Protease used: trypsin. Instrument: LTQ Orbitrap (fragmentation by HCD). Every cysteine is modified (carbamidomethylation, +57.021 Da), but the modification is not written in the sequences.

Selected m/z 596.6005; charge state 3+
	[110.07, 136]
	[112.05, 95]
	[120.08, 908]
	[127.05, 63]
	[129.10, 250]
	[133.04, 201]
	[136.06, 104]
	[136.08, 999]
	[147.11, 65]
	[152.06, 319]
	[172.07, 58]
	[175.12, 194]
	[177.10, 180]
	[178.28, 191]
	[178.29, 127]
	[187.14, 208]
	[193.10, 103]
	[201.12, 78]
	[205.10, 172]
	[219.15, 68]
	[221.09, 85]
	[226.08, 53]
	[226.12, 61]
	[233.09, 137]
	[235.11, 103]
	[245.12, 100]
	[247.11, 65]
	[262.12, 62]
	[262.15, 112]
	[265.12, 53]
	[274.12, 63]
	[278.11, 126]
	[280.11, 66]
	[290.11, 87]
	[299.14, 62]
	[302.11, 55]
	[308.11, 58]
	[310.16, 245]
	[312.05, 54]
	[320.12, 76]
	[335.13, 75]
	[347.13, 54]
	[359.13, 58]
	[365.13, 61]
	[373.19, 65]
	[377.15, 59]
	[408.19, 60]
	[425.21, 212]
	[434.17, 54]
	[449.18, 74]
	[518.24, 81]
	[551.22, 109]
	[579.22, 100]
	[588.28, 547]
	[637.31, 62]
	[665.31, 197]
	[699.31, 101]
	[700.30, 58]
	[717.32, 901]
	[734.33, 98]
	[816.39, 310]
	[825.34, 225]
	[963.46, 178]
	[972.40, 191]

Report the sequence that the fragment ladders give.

Neutral precursor mass: 1786.780 Da, from m/z 596.6005 at charge 3+.

The y ladder begins at 19.018 (water plus a proton) and is read from the C-terminus:
y1 175.12: +156.10 = R
y2 262.15: +87.03 = S
y3 425.21: +163.06 = Y
y4 588.28: +163.07 = Y
y5 717.32: +129.04 = E
y6 816.39: +99.07 = V
y7 963.46: +147.07 = F
From the final y ion to the whole peptide (MH+): 824.33 = an unread stretch

From the N-terminus, the b series, with one proton (1.007) as its origin:
b ion 518.24: +517.23 = an unread stretch
b ion 665.31: +147.07 = F
b ion 825.34: +160.03 = C(+57.02)
b ion 972.40: +147.06 = F

From these steps alone: (517.23 Da)FCFVEYYSR.

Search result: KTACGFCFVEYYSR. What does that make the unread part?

The gap of 517.23 is KTAC[Carbamidomethyl]G, calculated 517.232.
The whole peptide comes to 1786.781 Da, against 1786.780 measured.

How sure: high, 99%
Interpreted peaks: imm(Y) 136.08, imm(F) 120.08, y5 717.32, y4 588.28, y6 816.39, b7 825.34, y3 425.21, imm(C(cam)) 133.04, b6 665.31, y1 175.12, b8 972.40, int GF-CO 177.10, y7 963.46, int GF 205.10, y2 262.15, y5-H2O 699.31, y2-NH3 245.12, b5 518.24, int FC-CO 280.11, a6 637.31, int CGF 365.13, y3-NH3 408.19, int FC 308.11